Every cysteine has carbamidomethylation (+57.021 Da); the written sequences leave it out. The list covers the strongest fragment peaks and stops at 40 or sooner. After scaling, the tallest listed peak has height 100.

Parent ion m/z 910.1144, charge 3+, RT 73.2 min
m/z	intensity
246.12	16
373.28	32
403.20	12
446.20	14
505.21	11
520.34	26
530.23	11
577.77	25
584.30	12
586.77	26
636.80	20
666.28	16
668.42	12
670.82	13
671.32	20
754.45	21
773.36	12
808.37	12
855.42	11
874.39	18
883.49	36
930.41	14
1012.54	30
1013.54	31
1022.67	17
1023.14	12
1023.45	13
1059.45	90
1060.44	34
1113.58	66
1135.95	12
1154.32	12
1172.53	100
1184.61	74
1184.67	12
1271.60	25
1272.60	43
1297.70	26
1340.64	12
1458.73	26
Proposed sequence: HIFWSDSGELVCIATEESFFILK
Match confidence: 99%
Modifications: only the fixed ones
Share of listed intensity explained: 68%
Cleavages seen: 14 of 22
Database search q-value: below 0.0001
Protein: Coatomer subunit beta' (COPB2, P35606)
Measured neutral mass: 2727.321 Da
Residues whose order the peaks leave open: H1-W4, D6-G8, S18-F19, I21-K23
Explained peaks:
246.12	16	unknown
373.28	32	y(3)
403.20	12	unknown
446.20	14	int(CIAT)
505.21	11	unknown
520.34	26	y(4)
530.23	11	b(9)(2+)
577.77	25	b(10)-H2O(2+)
584.30	12	b(4)
586.77	26	b(10)(2+)
636.80	20	unknown
666.28	16	unknown
668.42	12	unknown
670.82	13	unknown
671.32	20	b(5)
754.45	21	y(6)
773.36	12	unknown
808.37	12	b(14)(2+)
855.42	11	unknown
874.39	18	unknown
883.49	36	y(7)
930.41	14	b(8)
1012.54	30	y(8)
1013.54	31	y(8) iso1
1022.67	17	unknown
1023.14	12	unknown
1023.45	13	unknown
1059.45	90	b(9)
1060.44	34	unknown
1113.58	66	y(9)
1135.95	12	unknown
1154.32	12	unknown
1172.53	100	b(10)
1184.61	74	y(10)
1184.67	12	unknown
1271.60	25	b(11)
1272.60	43	unknown
1297.70	26	y(11)
1340.64	12	unknown
1458.73	26	unknown

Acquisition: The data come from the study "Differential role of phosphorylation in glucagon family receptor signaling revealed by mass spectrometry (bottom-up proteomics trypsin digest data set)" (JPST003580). Source organism: Homo sapiens. Conditions of this sample: strain: FreeStyle 293-F; material: cells; treatment: glucagon (1-29); dose: 1 µM; time: 10 min. Protease for the digest: trypsin.